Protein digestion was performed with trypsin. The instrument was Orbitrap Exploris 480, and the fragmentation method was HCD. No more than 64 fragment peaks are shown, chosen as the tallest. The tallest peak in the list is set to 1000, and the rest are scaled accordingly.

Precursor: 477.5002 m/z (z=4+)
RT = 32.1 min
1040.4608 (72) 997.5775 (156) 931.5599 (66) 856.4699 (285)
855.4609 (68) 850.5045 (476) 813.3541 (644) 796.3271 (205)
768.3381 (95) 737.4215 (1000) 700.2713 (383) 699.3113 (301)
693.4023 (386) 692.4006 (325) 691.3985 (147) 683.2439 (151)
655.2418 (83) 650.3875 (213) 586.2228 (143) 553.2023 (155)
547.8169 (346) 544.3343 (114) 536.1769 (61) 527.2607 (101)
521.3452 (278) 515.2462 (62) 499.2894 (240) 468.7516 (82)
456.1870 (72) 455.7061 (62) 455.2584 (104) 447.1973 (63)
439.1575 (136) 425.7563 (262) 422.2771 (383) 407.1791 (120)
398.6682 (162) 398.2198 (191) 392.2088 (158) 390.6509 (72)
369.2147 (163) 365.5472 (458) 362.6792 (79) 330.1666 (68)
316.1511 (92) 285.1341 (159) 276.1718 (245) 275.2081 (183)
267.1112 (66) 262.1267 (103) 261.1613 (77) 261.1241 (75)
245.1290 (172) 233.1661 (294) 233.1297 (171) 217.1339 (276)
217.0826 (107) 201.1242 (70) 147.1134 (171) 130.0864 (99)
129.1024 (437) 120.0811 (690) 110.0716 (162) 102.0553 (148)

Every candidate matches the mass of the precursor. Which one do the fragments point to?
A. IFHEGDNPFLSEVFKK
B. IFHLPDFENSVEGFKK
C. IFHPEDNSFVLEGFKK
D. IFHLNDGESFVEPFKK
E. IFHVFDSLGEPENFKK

IFHEGDNPFLSEVFKK (A). Count of matched b and y ions: 20 for A, 5 for B, 5 for C, 5 for D and 5 for E.

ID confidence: confident, 99%
Annotated peaks: imm E at 102.0553, imm H at 110.0716, imm F at 120.0811, y_1-H2O at 129.1024, y_1-NH3 at 130.0864, y_1 at 147.1134, internal LS at 201.1242, internal SE at 217.0826, internal PF-CO at 217.1339, a_2 at 233.1661, internal PF at 245.1290, b_2 at 261.1613, internal HE at 267.1112, y_2 at 275.2081, internal FK at 276.1718, internal FH at 285.1341, internal SEV at 316.1511, internal LSE at 330.1666, y_9+++ at 365.5472, y_6++ at 369.2147, b_3 at 398.2198, b_7-NH3++ at 398.6682, b_7++ at 407.1791, y_3 at 422.2771, y_7++ at 425.7563, internal HEGD at 439.1575, b_8-NH3++ at 447.1973, b_8++ at 455.7061, y_8++ at 499.2894, y_4 at 521.3452, b_4 at 527.2607, y_9++ at 547.8169, y_5 at 650.3875, b_6 at 699.3113, y_6 at 737.4215, b_7-NH3 at 796.3271, b_7 at 813.3541, y_7 at 850.5045, y_8 at 997.5775